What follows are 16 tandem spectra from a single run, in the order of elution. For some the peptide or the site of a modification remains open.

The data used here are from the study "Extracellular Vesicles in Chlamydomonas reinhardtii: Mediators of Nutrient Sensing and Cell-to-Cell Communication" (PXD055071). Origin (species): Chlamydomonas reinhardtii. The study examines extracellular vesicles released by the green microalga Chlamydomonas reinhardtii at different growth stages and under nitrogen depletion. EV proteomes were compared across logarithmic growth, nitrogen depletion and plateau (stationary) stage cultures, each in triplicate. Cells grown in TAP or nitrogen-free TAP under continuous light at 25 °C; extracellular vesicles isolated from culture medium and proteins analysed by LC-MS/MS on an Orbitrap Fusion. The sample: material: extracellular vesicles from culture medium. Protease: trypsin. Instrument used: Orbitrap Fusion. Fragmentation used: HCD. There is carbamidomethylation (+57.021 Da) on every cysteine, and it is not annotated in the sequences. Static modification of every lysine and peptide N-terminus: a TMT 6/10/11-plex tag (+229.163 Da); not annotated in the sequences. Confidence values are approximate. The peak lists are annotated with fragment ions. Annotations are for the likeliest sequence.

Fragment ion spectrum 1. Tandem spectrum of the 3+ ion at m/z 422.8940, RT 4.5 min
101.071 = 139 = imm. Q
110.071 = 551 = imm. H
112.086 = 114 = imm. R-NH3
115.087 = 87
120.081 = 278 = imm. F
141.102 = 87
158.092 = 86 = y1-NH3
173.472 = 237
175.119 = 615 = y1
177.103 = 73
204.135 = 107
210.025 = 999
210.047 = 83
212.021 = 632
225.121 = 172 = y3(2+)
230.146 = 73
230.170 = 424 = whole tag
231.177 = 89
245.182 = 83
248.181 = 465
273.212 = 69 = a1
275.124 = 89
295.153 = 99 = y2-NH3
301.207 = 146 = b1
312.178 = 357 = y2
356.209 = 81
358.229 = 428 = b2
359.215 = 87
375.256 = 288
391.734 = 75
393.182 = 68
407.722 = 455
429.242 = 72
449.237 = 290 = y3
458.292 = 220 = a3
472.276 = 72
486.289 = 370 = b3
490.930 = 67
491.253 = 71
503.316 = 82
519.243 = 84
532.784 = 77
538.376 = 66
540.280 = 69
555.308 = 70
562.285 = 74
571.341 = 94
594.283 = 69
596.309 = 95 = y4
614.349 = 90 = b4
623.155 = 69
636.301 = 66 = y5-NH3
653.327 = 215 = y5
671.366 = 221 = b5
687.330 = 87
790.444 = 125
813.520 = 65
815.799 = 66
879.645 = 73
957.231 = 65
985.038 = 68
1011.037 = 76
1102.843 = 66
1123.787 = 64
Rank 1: AGQQGFHHR
ID confidence: high
Share of listed intensity explained: 46%
Cleavages seen: 8 of 8

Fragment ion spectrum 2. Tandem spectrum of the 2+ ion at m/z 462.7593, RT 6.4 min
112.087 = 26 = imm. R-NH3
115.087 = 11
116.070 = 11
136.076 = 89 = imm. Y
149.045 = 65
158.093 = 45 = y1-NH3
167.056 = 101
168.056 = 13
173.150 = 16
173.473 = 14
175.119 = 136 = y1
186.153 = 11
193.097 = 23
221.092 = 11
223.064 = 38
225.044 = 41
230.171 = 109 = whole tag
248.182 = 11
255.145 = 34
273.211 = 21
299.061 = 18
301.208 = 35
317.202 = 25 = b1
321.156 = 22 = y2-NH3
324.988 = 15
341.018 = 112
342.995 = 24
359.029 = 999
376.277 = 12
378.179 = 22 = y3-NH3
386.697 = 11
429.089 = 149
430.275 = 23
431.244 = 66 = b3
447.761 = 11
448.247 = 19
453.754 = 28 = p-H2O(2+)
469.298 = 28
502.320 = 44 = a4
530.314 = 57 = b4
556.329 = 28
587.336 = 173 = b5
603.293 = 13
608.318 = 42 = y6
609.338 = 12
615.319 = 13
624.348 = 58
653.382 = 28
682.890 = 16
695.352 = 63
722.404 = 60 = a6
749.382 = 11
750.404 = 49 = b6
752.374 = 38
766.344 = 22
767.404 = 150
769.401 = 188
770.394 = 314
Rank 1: SGGVGYR
ID confidence: fairly high
Share of listed intensity explained: 26%
Cleavages seen: 5 of 6
From protein: Chlorophyll a-b binding protein CP29 (Lhcb4, Q93WD2)
Organism: Chlamydomonas reinhardtii

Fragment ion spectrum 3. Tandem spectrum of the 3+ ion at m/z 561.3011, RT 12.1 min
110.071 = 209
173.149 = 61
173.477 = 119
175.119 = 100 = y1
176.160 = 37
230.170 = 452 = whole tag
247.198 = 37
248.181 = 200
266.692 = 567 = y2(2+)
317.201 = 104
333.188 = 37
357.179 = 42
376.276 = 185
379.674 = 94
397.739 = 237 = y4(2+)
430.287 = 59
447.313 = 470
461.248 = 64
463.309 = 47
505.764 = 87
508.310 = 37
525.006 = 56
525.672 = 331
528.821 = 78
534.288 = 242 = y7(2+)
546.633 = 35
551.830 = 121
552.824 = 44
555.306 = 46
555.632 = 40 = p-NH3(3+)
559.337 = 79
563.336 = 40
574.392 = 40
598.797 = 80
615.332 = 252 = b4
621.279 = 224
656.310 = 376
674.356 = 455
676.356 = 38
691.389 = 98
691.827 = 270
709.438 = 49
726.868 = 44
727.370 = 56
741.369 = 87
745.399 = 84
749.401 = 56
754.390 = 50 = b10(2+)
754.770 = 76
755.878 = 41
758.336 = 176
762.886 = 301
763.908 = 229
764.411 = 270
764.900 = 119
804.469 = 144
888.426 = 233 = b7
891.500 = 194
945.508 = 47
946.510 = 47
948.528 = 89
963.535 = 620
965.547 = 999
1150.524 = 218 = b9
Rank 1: GVNDGTDFDKR
ID confidence: medium

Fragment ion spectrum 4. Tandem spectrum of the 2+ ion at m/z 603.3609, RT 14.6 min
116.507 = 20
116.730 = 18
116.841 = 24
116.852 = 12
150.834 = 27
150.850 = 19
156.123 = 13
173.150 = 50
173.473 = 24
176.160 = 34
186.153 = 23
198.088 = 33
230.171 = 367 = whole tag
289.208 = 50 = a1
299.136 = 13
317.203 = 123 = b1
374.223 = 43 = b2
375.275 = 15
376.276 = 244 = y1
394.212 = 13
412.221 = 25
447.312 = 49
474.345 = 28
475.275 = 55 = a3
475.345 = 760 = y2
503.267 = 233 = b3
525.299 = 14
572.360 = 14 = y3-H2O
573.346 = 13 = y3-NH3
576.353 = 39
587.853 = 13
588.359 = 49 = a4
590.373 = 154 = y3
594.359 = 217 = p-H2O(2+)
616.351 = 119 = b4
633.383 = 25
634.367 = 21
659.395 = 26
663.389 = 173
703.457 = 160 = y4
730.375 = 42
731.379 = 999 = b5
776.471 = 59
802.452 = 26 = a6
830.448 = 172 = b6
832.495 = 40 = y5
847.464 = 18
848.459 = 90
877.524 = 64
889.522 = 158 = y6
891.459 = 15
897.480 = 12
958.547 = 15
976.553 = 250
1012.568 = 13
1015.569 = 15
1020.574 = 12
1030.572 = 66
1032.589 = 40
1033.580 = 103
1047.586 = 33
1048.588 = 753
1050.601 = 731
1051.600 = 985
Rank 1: SGELDVK
ID confidence: high
Share of listed intensity explained: 50%
Cleavages seen: 6 of 6
From protein: EF-hand domain-containing protein (CHLRE_03g200050v5, A8IXR0)
Organism: Chlamydomonas reinhardtii

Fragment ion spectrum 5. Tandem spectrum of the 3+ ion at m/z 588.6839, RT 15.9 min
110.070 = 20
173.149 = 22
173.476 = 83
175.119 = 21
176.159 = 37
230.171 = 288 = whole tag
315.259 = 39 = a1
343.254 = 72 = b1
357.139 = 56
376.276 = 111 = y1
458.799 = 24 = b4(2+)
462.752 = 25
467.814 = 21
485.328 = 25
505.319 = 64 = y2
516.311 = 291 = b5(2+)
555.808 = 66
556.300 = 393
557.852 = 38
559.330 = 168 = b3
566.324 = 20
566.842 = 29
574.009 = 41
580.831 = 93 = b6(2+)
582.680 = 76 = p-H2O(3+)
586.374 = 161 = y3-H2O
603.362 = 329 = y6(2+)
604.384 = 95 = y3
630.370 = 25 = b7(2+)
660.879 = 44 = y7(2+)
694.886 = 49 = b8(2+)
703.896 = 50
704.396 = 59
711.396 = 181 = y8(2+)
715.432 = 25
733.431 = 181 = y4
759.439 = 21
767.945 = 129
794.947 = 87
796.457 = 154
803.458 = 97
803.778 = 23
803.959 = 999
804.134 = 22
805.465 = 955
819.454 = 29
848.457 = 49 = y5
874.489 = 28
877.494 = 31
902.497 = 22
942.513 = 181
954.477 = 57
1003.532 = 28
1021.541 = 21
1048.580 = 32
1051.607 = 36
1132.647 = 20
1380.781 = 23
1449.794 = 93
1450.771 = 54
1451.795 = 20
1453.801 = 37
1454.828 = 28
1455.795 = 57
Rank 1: LTDKDEVEK
ID confidence: high
Share of listed intensity explained: 35%
Cleavages seen: 8 of 8
From protein: Heat shock protein 90B (HSP90B, A0A220IUF1)
Organism: Chlamydomonas reinhardtii

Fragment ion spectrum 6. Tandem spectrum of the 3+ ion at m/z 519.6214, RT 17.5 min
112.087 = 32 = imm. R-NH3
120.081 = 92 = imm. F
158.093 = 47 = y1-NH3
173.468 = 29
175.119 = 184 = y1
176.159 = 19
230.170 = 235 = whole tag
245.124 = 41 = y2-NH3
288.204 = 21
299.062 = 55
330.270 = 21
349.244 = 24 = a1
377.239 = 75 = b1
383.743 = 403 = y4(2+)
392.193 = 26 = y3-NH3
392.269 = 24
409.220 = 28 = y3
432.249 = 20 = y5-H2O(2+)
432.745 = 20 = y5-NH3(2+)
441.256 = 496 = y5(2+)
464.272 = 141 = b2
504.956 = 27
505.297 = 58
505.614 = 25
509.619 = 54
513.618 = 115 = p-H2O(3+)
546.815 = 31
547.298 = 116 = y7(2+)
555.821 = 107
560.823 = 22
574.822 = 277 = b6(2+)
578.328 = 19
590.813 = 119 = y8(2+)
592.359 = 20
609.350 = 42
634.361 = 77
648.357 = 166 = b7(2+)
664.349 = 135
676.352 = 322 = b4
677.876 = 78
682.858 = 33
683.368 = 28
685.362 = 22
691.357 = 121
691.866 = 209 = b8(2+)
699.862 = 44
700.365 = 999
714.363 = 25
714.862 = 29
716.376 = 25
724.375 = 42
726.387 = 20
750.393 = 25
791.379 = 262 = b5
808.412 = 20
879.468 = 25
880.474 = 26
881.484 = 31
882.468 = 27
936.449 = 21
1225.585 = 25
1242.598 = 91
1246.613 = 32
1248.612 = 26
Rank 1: FSPDDKFSR
ID confidence: high
Share of listed intensity explained: 57%
Cleavages seen: 7 of 8
From protein: Nucleolar protein 10 (CHLRE_05g237700v5, A8J8A6)
Organism: Chlamydomonas reinhardtii

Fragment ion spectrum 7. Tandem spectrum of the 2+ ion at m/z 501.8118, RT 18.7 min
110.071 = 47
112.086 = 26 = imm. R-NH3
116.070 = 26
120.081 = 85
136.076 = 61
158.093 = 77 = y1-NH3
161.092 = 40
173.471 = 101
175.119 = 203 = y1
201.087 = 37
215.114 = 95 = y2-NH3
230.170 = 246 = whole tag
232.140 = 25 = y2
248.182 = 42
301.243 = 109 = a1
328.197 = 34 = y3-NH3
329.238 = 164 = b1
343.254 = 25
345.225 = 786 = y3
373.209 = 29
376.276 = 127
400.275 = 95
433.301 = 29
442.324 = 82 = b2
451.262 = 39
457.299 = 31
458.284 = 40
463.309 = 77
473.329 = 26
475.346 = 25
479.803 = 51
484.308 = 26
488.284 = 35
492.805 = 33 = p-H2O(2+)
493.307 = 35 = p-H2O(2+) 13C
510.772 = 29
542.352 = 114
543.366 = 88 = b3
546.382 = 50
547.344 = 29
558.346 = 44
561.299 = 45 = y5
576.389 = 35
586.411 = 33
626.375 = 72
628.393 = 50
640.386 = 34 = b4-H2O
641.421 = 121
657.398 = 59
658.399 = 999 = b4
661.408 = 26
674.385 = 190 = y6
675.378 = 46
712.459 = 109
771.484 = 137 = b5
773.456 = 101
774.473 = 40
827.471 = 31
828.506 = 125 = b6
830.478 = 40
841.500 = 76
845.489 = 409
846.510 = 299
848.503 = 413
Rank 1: VLTDLGR
ID confidence: high
Share of listed intensity explained: 52%
Cleavages seen: 6 of 6
From protein: prolycopene isomerase (CHLRE_16g651923v5, A0A2K3CSZ6)
Organism: Chlamydomonas reinhardtii

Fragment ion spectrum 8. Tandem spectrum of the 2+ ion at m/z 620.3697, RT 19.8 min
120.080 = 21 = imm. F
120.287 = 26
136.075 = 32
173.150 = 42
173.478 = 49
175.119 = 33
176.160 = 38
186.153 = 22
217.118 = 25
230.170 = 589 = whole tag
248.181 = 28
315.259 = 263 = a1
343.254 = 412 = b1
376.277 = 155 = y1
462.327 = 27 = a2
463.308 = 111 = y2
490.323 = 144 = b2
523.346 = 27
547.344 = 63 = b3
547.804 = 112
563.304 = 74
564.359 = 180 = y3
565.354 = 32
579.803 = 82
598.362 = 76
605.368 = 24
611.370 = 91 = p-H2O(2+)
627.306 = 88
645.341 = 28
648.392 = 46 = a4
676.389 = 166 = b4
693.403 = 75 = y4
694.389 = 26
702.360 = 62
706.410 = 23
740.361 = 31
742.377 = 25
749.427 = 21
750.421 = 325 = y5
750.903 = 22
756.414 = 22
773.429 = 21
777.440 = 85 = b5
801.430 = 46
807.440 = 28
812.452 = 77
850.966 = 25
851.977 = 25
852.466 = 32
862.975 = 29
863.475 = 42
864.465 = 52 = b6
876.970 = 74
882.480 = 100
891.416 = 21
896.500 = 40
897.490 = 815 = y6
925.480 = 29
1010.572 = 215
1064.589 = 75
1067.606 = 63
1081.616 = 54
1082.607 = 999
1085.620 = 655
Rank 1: IFGETSK
ID confidence: high
Share of listed intensity explained: 49%
Cleavages seen: 6 of 6
From protein: phosphoglucomutase (alpha-D-glucose-1,6-bisphosphate-dependent) (CHLRE_06g278210v5, A8J8Z1)
Organism: Chlamydomonas reinhardtii

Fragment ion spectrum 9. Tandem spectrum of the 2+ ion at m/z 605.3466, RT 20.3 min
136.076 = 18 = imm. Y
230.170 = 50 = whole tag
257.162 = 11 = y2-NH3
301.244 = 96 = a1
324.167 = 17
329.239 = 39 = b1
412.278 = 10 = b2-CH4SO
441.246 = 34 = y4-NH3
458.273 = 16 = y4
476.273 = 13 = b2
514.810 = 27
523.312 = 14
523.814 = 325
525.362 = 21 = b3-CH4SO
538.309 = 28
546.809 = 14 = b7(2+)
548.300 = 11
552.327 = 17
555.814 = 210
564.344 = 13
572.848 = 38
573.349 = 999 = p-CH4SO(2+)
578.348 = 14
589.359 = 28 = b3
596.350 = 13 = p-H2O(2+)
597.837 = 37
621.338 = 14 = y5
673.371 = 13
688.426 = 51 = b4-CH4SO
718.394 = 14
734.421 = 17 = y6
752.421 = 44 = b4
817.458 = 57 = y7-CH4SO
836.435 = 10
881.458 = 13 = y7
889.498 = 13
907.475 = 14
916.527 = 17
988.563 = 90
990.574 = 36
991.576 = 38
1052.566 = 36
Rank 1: VM[+15.9949]LYPSRV
ID confidence: fairly high
Share of listed intensity explained: 60%
Cleavages seen: 5 of 7
From protein: Uncharacterized protein (CHLRE_10g459250v5, A8I0Y2)
Organism: Chlamydomonas reinhardtii

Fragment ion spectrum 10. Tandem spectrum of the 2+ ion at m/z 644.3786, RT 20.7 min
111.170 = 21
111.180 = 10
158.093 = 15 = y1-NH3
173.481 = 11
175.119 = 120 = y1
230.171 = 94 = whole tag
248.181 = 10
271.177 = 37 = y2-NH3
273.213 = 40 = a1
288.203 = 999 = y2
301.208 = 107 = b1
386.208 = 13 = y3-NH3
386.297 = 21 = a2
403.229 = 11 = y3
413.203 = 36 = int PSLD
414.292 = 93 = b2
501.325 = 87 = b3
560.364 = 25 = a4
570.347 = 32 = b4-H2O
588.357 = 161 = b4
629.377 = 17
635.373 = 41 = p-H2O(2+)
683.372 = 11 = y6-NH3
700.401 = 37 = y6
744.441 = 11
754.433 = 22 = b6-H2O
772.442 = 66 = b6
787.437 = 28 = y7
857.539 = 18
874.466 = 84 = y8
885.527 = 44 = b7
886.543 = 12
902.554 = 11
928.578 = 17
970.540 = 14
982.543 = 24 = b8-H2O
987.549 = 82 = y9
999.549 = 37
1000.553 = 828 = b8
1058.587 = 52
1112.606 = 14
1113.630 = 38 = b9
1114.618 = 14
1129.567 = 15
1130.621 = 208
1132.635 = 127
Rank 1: ALSSPSLDIR
ID confidence: high
Share of listed intensity explained: 84%
Cleavages seen: 8 of 9
From protein: Coatomer subunit beta (CHLRE_04g217921v5, A0A2K3DTG4)
Organism: Chlamydomonas reinhardtii

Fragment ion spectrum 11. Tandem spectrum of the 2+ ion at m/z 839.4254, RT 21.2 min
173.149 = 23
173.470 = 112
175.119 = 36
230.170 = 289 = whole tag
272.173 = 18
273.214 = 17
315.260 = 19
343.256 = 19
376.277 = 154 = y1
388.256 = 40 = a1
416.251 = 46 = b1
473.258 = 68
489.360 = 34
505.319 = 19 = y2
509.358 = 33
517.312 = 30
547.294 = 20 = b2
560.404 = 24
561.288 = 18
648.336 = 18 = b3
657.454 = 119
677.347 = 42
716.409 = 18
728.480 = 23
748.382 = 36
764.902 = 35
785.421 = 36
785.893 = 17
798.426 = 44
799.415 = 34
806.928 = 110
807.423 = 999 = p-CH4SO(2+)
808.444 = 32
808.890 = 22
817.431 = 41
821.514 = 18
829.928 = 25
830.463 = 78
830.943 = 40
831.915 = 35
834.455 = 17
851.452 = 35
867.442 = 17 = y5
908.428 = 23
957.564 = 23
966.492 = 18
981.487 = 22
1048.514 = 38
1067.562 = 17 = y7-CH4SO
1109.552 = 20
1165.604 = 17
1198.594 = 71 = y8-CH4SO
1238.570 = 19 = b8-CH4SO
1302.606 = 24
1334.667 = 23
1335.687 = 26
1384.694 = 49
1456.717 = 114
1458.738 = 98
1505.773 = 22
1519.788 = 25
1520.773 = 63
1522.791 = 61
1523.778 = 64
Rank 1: WMTYSM[+15.9949]QEK
ID confidence: fairly high
Share of listed intensity explained: 46%
Cleavages seen: 6 of 8
From protein: Uncharacterized protein (CHLRE_07g321400v5, A0A2K3DJ22)
Organism: Chlamydomonas reinhardtii

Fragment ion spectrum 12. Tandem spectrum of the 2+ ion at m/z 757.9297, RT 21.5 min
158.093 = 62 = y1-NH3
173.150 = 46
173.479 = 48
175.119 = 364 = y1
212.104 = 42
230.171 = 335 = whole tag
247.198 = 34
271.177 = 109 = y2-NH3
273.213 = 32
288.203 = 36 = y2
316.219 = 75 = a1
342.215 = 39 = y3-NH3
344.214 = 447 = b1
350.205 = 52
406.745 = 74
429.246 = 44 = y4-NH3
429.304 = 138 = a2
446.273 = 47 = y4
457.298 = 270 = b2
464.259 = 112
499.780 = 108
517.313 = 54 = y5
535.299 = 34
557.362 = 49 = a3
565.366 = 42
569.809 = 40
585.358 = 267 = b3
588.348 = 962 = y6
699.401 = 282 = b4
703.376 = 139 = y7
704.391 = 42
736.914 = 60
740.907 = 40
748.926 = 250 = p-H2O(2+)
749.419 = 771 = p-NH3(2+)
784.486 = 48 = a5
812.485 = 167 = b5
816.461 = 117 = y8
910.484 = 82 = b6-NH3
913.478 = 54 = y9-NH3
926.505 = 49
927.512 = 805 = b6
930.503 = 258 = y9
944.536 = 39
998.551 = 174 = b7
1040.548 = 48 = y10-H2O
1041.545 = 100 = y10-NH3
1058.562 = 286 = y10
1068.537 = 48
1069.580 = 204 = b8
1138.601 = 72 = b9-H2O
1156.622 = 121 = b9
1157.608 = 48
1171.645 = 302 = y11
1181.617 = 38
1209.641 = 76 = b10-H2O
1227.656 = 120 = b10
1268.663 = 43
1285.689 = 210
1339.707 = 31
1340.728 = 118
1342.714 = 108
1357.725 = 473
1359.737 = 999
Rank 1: NLQNLDAASALR
ID confidence: high
Share of listed intensity explained: 72%
Cleavages seen: 11 of 11
From protein: Uncharacterized protein (CHLRE_10g432450v5, A0A2K3D9Y6)
Organism: Chlamydomonas reinhardtii

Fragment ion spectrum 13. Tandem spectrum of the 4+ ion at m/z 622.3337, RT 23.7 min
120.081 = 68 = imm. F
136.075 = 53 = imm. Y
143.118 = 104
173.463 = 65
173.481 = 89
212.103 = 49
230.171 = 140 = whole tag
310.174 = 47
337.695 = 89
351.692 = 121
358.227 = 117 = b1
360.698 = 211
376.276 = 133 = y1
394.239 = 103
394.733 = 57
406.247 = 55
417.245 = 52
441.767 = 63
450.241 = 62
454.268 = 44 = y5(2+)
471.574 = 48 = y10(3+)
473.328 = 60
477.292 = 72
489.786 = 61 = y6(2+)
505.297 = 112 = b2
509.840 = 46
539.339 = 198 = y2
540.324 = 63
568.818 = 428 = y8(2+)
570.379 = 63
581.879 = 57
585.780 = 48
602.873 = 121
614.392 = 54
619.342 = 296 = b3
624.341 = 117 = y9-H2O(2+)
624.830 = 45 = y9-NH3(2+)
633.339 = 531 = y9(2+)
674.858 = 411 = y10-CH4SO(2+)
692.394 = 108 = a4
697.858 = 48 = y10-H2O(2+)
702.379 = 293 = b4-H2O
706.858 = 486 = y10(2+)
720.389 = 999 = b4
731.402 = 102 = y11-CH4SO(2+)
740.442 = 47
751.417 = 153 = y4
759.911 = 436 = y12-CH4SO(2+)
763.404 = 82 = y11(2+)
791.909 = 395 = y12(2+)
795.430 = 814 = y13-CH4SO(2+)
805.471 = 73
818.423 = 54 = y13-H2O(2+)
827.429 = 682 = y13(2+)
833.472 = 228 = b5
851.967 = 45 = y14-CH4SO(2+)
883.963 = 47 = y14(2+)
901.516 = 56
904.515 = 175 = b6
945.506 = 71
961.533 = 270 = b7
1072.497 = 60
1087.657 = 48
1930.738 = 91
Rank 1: QFNTIAGLM[+15.9949]EGTARPDYK
ID confidence: high
Share of listed intensity explained: 79%
Cleavages seen: 15 of 17

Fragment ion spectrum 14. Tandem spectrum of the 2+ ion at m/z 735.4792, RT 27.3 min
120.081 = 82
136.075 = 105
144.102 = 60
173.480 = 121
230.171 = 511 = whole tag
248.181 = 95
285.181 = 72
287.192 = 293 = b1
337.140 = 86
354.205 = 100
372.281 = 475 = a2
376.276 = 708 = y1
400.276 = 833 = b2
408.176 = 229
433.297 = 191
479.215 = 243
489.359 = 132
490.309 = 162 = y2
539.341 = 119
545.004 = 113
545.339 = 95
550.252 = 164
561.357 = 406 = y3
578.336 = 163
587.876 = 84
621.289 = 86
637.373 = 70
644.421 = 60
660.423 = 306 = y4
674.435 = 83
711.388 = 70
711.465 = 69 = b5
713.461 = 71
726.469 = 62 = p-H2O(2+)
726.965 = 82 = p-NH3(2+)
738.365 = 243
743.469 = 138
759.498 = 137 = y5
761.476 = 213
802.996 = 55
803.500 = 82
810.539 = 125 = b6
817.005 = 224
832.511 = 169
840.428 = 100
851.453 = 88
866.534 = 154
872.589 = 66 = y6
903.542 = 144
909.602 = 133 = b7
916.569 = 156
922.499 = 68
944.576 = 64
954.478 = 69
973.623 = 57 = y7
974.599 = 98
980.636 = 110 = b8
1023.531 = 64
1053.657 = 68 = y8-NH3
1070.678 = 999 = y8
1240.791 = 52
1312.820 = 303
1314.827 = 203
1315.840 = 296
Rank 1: GIPTLVVANK
ID confidence: high
Share of listed intensity explained: 50%
Cleavages seen: 9 of 9
From protein: Uncharacterized protein (CHLRE_17g722350v5, A8J6H1)
Organism: Chlamydomonas reinhardtii

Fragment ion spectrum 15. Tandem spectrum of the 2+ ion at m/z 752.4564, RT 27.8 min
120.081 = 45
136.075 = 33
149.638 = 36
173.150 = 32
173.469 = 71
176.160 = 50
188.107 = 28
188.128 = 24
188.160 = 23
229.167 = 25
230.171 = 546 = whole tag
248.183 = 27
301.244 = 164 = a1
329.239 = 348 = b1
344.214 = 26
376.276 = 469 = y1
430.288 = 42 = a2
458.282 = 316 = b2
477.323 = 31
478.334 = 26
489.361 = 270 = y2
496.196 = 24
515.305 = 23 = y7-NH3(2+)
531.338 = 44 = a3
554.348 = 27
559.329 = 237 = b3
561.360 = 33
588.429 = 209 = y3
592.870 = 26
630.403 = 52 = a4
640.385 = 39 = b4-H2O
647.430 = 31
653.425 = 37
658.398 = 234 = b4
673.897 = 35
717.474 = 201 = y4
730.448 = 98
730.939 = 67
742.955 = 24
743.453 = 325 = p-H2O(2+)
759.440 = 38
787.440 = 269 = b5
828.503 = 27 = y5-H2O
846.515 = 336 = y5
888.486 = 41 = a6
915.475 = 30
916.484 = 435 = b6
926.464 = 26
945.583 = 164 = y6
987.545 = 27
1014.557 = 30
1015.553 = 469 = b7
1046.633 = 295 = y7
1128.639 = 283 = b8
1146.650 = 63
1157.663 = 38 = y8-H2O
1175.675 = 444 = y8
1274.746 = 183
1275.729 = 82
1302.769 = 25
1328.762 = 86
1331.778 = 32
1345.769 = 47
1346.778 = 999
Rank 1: VETVEEVLK
ID confidence: high
Share of listed intensity explained: 71%
Cleavages seen: 8 of 8

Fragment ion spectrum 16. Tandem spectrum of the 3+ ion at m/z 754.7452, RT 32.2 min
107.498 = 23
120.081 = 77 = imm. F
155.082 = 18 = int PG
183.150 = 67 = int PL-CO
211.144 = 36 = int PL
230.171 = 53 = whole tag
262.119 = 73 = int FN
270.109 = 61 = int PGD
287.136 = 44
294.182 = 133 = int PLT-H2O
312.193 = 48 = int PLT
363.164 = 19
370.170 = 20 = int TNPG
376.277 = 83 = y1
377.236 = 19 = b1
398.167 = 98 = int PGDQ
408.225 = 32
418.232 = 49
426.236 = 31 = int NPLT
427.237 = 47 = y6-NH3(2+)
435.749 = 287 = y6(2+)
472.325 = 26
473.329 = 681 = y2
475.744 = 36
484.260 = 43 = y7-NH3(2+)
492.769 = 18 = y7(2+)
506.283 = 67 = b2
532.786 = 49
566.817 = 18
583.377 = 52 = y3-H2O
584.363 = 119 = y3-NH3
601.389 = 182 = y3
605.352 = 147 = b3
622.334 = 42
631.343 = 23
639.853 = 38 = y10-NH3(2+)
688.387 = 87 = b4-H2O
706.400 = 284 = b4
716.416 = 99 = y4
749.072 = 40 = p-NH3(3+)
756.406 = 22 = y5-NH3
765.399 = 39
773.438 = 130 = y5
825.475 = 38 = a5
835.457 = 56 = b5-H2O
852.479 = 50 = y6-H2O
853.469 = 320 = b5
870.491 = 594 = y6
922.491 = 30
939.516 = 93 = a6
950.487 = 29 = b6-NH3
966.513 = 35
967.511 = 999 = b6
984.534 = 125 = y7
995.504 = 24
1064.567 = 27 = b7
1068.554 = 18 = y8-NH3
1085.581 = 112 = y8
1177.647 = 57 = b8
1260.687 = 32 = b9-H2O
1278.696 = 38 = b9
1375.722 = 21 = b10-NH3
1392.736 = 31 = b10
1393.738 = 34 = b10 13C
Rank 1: FEVTFNPLTNPGDQPK
ID confidence: high
Share of listed intensity explained: 92%
Cleavages seen: 15 of 15
From protein: Fibrocystin-L (CHLRE_07g340450v5, A0A2K3DKH4)
Organism: Chlamydomonas reinhardtii